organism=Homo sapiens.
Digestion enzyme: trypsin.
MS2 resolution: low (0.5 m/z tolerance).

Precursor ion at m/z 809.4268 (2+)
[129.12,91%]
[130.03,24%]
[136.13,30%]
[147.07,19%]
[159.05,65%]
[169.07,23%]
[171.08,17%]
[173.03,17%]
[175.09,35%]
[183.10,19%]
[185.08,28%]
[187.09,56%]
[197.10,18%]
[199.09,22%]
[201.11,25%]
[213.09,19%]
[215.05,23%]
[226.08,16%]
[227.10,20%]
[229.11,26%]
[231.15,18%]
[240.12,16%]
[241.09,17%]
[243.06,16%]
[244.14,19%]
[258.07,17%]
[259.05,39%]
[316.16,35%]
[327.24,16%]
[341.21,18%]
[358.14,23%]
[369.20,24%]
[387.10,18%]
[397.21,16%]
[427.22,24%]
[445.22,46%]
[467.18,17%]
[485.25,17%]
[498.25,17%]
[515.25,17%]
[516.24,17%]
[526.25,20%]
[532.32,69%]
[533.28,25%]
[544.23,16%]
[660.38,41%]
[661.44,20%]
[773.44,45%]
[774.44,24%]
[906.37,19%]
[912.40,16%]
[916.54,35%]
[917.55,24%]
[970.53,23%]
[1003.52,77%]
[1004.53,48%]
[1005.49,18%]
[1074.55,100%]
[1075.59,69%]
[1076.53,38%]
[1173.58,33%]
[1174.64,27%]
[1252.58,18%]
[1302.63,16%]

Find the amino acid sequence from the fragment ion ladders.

Converting the precursor at m/z 809.4268 (2+) to neutral mass gives 1616.839 Da.

y series, reading in from the C-terminus, initial value water plus a proton (19.018):
y1 175.09: +156.07 = R
y 532.32: +357.23 = residues not identified by this step
y 660.38: +128.06 = K/Q
y 773.44: +113.06 = L/I
y 916.54: +143.10 = residues not identified by this step
y 1003.52: +86.98 = S
y 1074.55: +71.03 = A
y 1173.58: +99.03 = V
y 1302.63: +129.05 = E
Spacing between the final y ion and MH+: 315.22 = a gap that fits E + W (order open)

The b series goes from the N-terminus, and its starting value is a proton (1.007):
b 187.09: +186.08 = a gap that fits W, or A + D, or E + G, or S + V (order open)
b 316.16: +129.07 = E
b 445.22: +129.06 = E
b 544.23: +99.01 = V

That gives [gap 186.08]EEVAS[gap 143.10]L(K/Q)[gap 357.23]R; these steps do not settle the rest. L = Leu or Ile.

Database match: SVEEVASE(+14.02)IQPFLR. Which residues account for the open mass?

186.08 = SV (calculated 186.100)
143.10 = E(+14.02) (calculated 143.058)
357.23 = PFL (calculated 357.205)
The whole peptide comes to 1616.841 Da, against 1616.839 measured.

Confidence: 90%
Fragment assignments: 159.05 [a2]; 169.07 [b2-H2O]; 175.09 [y1]; 187.09 [b2]; 316.16 [b3]; 427.22 [b4-H2O]; 445.22 [b4]; 515.25 [y4-NH3]; 516.24 [a5]; 526.25 [b5-H2O]; 532.32 [y4]; 533.28 [y4 13C]; 544.23 [b5]; 660.38 [y5]; 661.44 [y5 13C]; 773.44 [y6]; 774.44 [y6 13C]; 916.54 [y7]; 917.55 [y7 13C]; 1003.52 [y8]; 1004.53 [y8 13C]; 1074.55 [y9]; 1075.59 [y9 13C]; 1173.58 [y10]; 1174.64 [y10 13C]; 1302.63 [y11]